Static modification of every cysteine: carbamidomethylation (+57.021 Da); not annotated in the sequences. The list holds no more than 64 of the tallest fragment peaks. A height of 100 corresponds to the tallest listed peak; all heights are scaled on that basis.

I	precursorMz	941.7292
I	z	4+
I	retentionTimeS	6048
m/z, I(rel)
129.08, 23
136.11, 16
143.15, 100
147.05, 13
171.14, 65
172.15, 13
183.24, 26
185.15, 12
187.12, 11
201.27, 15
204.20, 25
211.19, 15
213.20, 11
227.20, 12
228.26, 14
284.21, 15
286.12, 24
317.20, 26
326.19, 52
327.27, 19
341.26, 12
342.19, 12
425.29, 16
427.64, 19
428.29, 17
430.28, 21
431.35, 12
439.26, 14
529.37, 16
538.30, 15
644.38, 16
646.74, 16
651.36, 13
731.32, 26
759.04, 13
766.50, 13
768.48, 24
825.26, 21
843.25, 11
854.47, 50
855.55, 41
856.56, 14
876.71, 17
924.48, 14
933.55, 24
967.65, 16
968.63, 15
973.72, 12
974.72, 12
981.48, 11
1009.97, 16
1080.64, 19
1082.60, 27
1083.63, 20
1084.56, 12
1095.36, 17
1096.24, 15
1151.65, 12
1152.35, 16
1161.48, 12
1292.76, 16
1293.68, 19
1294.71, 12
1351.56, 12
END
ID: AVIGDATEEQHLSLHDNHFDNQPIDLPLDVLLGK [good, 90%]
Molecular formula: C166H259N45O55 | Calculated monoisotopic mass: 3762.8853 Da | Neutral mass: 3762.888 Da | Termini: one end was not made by the enzyme | Order not shown by the fragments: A1-V2, D5-H11, L12-S13, L14-Q22, P23-I24, D25-L26, P27-L28
Peak labels:
m/z 147.05: y1
m/z 204.20: y2
m/z 317.20: y3
m/z 430.28: y4
m/z 529.37: y5
m/z 644.38: y6
m/z 854.47: y8
m/z 1082.60: y10
m/z 1292.76: y12
m/z 171.14: b2
m/z 284.21: b3
m/z 341.26: b4
m/z 1151.65: b11
m/z 1351.56: b13
m/z 129.08: y1-H2O
m/z 187.12: y2-NH3
m/z 143.15: a2
m/z 967.65: y9 or y17++
m/z 1083.63: y10 isotope

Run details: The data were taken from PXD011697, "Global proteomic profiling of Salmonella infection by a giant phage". Origin (species): Salmonella phage SPN3US. The digest was prepared with trypsin. Instrument for these spectra: Orbitrap Fusion Lumos. Fragments were measured at unit resolution, so match them within 0.5 m/z.